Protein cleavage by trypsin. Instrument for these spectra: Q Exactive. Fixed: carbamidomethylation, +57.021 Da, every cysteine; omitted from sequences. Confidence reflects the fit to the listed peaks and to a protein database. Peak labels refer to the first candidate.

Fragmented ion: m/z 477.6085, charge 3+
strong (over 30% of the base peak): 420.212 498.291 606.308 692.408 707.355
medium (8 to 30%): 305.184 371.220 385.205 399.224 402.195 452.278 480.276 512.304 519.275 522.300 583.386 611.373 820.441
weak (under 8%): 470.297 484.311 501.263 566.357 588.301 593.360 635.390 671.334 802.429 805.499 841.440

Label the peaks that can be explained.
y3: 305.184
internal-VLGD: 385.205
internal-LGDI: 399.224
y4-H2O: 402.195
y4: 420.212
a5: 470.297
b5-H2O: 480.276
b5: 498.291
y5-H2O: 501.263
y5: 519.275
y6-H2O: 588.301
b6-H2O: 593.360
y6: 606.308
b6: 611.373
y7: 707.355
y8-H2O: 802.429
y8: 820.441

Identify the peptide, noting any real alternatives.
LVLGDIITSVN[+0.9840]GTK - 99%

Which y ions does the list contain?
y3, y4, y5, y6, y7 and y8.

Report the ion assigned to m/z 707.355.
m/z 707.355: y7, the last 7 residues (TSVNGTK), charge 1+.